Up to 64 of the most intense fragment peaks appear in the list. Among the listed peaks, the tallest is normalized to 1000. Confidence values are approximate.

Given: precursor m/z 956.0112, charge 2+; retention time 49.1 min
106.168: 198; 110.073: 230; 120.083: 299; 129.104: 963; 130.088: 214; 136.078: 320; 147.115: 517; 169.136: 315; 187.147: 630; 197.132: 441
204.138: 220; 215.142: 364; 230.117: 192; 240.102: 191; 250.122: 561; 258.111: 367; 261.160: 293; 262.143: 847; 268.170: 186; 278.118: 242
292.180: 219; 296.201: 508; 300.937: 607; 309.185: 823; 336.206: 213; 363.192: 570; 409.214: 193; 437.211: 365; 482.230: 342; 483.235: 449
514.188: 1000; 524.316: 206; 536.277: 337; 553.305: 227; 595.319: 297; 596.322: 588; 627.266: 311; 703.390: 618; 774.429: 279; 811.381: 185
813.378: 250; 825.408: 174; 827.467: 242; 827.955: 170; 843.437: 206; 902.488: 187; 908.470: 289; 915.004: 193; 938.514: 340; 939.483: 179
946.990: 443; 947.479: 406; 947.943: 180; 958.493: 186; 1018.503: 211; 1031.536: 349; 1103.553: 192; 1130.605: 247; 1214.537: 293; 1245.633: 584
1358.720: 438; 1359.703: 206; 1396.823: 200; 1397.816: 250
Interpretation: QEPVVIDVEQAPQM[Oxidation]AIK (99%)
Formula: C83H139N21O28S
Theoretical neutral mass: 1909.9819 Da
Mass error: +13.6 ppm
Bond coverage: 9 of 16
Taxon: Carnobacterium divergens
Measured neutral mass: 1910.008 Da
Order not shown by the fragments: Q1-E2, P3-V5, P12-I16
Identified fragments: 147.115 (y1), 703.390 (y6), 774.429 (y7), 902.488 (y8), 1031.536 (y9), 1130.605 (y10), 1245.633 (y11), 1358.720 (y12), 827.467 (y15++), 258.111 (b2), 553.305 (b5), 129.104 (y1-H2O), 130.088 (y1-NH3), 240.102 (b2-H2O), 437.211 (b4-NH3), 536.277 (b5-NH3), 230.117 (a2), 296.201 (int. PVV), 524.316 (int. PVVID)

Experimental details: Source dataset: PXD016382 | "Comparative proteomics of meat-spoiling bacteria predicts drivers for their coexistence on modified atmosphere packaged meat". Sample details: material: bacterial cells; medium: meat simulation medium; time: exponential growth phase. The proteins were cleaved with trypsin. Instrument: Q Exactive HF-X; fragmentation: HCD.